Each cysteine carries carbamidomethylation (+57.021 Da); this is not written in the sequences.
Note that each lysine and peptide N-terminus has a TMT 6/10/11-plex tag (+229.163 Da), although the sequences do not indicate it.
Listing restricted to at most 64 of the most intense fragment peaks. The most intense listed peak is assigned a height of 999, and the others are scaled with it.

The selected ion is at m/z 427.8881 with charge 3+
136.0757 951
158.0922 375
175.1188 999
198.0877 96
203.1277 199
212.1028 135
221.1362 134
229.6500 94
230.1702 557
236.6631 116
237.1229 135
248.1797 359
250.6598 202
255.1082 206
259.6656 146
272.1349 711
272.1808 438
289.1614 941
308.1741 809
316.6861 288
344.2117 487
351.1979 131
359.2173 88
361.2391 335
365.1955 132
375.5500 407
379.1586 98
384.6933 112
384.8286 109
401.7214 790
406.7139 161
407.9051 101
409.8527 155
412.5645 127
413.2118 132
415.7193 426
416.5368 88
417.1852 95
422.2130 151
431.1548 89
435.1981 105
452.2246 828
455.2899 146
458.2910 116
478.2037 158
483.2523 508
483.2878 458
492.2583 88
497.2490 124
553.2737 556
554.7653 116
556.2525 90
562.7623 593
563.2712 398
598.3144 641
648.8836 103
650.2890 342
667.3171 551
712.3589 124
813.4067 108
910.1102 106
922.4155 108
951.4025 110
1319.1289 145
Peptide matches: {"NRDNTYNR": 0.99}
Calculated monoisotopic mass: 1280.6425 Da; Matched intensity: 58%; Cleavages seen: 7 of 7; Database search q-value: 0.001; Protein match: Fibrinogen alpha chain (FGA, P02671); Species: Homo sapiens; Precursor neutral mass: 1280.642 Da; Specificity: one end was not made by the enzyme; Residues the ladder does not order: none
Fragment ions: 175.1188 y1; 289.1614 y2; 452.2246 y3; 553.2737 y4; 667.3171 y5; 344.2117 b1; 250.6598 b2^2+; 308.1741 b3^2+; 365.1955 b4^2+; 415.7193 b5^2+; 497.2490 b6^2+; 158.0922 y1-NH3; 272.1349 y2-NH3; 435.1981 y3-NH3; 650.2890 y5-NH3; 483.2878 b2-NH3; 598.3144 b3-NH3; 712.3589 b4-NH3; 813.4067 b5-NH3; 406.7139 b5-H2O^2+; 422.2130 precursor-NH3^3+; 379.1586 NTY internal; 136.0757 imm(Y); 230.1702 whole tag

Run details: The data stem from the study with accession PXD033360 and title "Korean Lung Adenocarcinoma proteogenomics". Organism(s): Homo sapiens. Experimental condition: material: lung tissue; clinical group: never-smoker lung adenocarcinoma without EGFR or ALK alteration; extract: tryptic peptides, high-pH reversed-phase fraction, global proteome; fraction: 12. Digest: trypsin. The instrument was Q Exactive, and the fragmentation method was HCD.